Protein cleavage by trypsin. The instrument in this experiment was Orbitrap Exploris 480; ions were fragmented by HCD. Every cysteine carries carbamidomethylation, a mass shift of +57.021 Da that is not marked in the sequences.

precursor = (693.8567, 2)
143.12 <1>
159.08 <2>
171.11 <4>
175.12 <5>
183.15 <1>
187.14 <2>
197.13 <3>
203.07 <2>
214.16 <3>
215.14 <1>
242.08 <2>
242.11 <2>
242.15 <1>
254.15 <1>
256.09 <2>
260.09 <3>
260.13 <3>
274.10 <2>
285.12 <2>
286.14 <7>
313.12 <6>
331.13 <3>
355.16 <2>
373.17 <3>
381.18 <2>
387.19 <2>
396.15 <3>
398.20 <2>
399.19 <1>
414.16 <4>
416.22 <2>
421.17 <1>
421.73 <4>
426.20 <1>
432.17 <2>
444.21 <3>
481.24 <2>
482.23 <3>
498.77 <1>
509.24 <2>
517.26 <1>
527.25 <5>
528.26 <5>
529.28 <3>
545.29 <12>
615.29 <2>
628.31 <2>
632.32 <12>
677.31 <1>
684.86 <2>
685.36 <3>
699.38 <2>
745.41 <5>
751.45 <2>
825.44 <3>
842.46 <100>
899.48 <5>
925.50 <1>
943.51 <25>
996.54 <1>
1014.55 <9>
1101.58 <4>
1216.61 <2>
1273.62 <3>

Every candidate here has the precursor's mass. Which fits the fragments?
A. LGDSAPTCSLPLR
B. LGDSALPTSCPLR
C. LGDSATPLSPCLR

C fits best.

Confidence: 0.99
Peak assignments:
ion	m/z
a2	143.12
internal SA	159.08
b2	171.11
y1	175.12
internal DS	203.07
internal GDS-H2O	242.08
internal SAT-H2O	242.11
internal DSA-H2O	256.09
internal GDS	260.09
internal SAT	260.13
internal DSA	274.10
b3	286.14
internal GDSA	331.13
b4-H2O	355.16
b4	373.17
a5	416.22
y7++	421.73
b5-H2O	426.20
b5	444.21
y9-H2O++	498.77
b6-H2O	527.25
y4-NH3	528.26
y4	545.29
y5-NH3	615.29
y12-H2O++	628.31
y5	632.32
parent-H2O++	684.86
parent-H2O++ isotope	685.36
y6	745.41
y7-NH3	825.44
y7	842.46
y8-H2O	925.50
y8	943.51
y9-H2O	996.54
y9	1014.55
y10	1101.58
y11	1216.61
y12	1273.62